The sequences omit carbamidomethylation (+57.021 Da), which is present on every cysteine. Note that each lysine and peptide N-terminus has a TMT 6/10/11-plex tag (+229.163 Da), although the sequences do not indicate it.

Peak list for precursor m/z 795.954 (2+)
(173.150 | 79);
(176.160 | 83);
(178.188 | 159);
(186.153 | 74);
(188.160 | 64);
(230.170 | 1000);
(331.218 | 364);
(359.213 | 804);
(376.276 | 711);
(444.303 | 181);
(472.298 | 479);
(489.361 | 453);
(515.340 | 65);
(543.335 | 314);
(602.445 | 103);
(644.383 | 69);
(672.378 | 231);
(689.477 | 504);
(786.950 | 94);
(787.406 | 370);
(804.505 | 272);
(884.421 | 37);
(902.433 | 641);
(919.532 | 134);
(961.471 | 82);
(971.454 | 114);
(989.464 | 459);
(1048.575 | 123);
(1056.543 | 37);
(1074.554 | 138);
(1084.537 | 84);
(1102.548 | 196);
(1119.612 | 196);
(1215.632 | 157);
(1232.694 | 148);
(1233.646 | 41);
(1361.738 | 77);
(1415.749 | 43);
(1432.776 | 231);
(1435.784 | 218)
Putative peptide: ELAEDDSILK (0.99)
PTMs: only the fixed ones
Monoisotopic mass: 1589.8918 Da
Cleavages seen: 9 of 9
Precursor neutral mass: 1589.893 Da
Residues whose order the peaks leave open: none
Ions assigned:
  376.276 y1
  489.361 y2
  602.445 y3
  689.477 y4
  804.505 y5
  919.532 y6
  1048.575 y7
  1119.612 y8
  1232.694 y9
  359.213 b1
  472.298 b2
  543.335 b3
  672.378 b4
  787.406 b5
  902.433 b6
  989.464 b7
  1102.548 b8
  1215.632 b9
  884.421 b6-H2O
  971.454 b7-H2O
  1084.537 b8-H2O
  331.218 a1
  444.303 a2
  515.340 a3
  644.383 a4
  961.471 a7
  1074.554 a8
  786.950 parent-H2O^2
  230.170 cleaved tag

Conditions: The sample was taken from Homo sapiens. Protease used: trypsin. Instrument = Q Exactive; fragmentation = HCD.